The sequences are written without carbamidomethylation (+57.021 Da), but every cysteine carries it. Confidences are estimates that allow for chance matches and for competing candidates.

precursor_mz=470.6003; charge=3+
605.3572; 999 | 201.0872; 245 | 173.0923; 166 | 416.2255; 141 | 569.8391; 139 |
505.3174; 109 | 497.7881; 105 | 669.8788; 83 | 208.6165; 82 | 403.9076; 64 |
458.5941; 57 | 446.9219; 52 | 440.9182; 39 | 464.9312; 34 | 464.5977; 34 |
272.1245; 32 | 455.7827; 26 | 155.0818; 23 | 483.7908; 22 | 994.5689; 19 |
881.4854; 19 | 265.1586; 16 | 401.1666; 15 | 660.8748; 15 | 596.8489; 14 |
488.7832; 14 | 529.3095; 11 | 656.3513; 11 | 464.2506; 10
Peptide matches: {"AEAEVRPKIPGSR": "99%"}
Chemical formula: C60H104N20O19
Theoretical neutral mass: 1408.7787 Da
Explained intensity: 95%
Backbone bonds with an ion: 7 of 12
Residues the ladder does not order: R6-K8, P10-R13
Peaks accounted for: internal PG 155.0818 | a2 173.0923 | b2 201.0872 | y4^2 208.6165 | y5^2 265.1586 | b3 272.1245 | b4 401.1666 | y11^3 403.9076 | y4 416.2255 | y12^3 446.9219 | y8^2 455.7827 | parent-18^3 464.5977 | parent-18^3 iso1 464.9312 | b9-18^2 488.7832 | b9^2 497.7881 | y9^2 505.3174 | y5 529.3095 | y10^2 569.8391 | y11-17^2 596.8489 | y11^2 605.3572 | y12-18^2 660.8748 | y12^2 669.8788 | b8 881.4854 | b9 994.5689

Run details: Sample details: run type: standard. Fragmentation: HCD. Sample: chemically synthesised peptides.